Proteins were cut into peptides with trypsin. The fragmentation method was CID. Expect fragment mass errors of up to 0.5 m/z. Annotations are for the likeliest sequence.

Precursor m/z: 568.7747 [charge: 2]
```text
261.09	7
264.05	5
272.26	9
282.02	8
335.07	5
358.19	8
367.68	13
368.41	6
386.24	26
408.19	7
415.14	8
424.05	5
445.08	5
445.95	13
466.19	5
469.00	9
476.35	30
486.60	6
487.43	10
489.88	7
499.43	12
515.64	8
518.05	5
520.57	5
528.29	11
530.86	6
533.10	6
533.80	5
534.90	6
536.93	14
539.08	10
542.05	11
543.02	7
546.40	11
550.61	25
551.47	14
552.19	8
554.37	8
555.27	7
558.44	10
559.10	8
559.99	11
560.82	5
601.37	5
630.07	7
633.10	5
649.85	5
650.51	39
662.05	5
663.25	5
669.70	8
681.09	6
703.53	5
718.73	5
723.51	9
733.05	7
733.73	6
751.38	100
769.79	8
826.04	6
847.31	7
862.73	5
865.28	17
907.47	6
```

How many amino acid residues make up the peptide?
The peptide has 12 residues.

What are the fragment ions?
| m/z | ion |
|---|---|
| 751.38 | y7 |
| 650.51 | y6 |
| 476.35 | y4 |
| 386.24 | b5 |
| 559.99 | parent-H2O(2+) |
| 546.40 | a7 or y5-NH3 |
| 487.43 | b6 |
| 272.26 | y2 |
| 358.19 | a5 |
| 907.47 | y9 |

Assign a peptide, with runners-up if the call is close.
SAAGVTSSGM[Oxidation]PR
How sure: confident, 99%
Could also be: n/a